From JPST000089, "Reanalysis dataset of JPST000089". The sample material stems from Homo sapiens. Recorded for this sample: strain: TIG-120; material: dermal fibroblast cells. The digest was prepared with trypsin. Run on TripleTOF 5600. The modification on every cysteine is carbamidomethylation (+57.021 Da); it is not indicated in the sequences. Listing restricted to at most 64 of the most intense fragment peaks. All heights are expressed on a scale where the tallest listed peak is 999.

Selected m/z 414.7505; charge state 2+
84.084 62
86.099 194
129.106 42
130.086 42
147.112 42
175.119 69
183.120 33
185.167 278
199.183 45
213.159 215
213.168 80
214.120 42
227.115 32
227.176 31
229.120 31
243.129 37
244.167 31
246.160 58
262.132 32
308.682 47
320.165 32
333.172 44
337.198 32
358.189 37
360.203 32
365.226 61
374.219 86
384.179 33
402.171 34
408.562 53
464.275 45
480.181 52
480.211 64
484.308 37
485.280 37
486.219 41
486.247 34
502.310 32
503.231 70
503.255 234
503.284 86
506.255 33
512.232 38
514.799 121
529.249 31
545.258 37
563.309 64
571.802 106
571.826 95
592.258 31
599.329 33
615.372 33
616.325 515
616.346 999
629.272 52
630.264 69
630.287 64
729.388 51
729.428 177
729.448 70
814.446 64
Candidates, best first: {"VLLEQAR": "99%"}
Explained intensity: 45%
Bonds covered: 6 of 6
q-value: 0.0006
Neutral mass: 827.486 Da
Residues whose order the peaks leave open: none
Labelled peaks: y1 (175.119) | y2 (246.160) | y3 (374.219) | y4 (503.255) | y5 (616.346) | y6 (729.428) | b2 (213.159) | y4-H2O++ (243.129) | a2 (185.167) | internal LL (227.176) | immonium L/I (86.099)